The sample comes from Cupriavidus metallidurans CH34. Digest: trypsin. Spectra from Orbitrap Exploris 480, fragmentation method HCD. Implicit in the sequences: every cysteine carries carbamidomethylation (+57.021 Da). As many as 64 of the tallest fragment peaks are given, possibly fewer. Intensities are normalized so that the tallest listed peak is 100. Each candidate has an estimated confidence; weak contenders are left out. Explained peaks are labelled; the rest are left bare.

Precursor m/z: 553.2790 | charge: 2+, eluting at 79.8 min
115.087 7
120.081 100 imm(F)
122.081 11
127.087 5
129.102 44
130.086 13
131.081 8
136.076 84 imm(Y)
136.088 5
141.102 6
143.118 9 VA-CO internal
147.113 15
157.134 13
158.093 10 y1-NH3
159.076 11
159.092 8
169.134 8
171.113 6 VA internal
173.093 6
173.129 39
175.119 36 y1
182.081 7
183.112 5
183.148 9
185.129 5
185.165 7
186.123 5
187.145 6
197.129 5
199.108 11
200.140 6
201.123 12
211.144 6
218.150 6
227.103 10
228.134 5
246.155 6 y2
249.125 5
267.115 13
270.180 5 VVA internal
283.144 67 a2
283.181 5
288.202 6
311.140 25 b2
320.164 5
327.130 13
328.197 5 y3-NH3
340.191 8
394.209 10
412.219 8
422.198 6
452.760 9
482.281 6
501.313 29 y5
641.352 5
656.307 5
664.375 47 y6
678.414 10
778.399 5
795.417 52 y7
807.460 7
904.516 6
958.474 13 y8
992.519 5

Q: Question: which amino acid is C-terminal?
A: Arginine, written R.

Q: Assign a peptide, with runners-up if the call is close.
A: FYMYGVVAR 99%

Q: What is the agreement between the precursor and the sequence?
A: m/z calculated: 553.2786. Resulting error: +0.7 ppm.

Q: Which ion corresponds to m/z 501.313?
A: Peak at m/z 501.313, assigned y5: the last 5 residues (GVVAR), charge 1+.

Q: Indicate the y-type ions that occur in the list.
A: y1, y2, y5, y6, y7 and y8.